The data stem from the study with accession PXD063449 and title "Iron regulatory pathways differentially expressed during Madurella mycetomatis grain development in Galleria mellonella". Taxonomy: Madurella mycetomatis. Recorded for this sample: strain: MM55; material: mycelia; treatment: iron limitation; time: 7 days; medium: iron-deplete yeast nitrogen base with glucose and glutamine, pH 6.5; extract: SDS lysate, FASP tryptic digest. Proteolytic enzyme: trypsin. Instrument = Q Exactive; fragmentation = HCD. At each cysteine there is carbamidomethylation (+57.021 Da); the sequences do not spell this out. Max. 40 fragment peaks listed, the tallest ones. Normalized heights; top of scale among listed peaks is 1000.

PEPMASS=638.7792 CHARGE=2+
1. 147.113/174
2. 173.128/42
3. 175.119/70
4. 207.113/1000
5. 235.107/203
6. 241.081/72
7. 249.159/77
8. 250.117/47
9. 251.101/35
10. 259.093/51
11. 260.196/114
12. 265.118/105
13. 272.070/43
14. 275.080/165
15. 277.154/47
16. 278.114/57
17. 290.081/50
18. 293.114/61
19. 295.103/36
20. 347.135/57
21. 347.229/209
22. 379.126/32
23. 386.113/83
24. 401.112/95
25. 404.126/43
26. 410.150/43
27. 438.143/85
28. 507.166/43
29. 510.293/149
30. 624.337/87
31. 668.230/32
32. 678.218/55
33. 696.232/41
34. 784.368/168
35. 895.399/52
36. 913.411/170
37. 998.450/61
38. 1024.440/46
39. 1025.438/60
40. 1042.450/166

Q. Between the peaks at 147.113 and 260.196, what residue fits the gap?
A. The gap is 113.083, which matches leucine or isoleucine (L/I), residue mass 113.084.

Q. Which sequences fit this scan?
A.
1) AYEECNYSLK - confident

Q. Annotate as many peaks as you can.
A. [(147.113, "y1"), (260.196, "y2"), (347.229, "y3"), (510.293, "y4"), (624.337, "y5"), (784.368, "y6"), (913.411, "y7"), (1042.450, "y8"), (235.107, "b2"), (895.399, "y7-H2O"), (1024.440, "y8-H2O"), (1025.438, "y8-NH3"), (207.113, "a2"), (241.081, "int(EE-H2O)"), (250.117, "int(NY-CO)"), (251.101, "int(YS)"), (259.093, "int(EE)"), (265.118, "int(YE-CO)"), (272.070, "int(EC-H2O)"), (275.080, "int(CN)"), (278.114, "int(NY)"), (290.081, "int(EC)"), (293.114, "int(YE)"), (386.113, "int(ECN-H2O)"), (404.126, "int(ECN)"), (438.143, "int(CNY)")]

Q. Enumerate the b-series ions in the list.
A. b2.

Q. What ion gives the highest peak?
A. That's a2 at m/z 207.113, in other words the first 2 residues (AY), charge 1+, minus CO.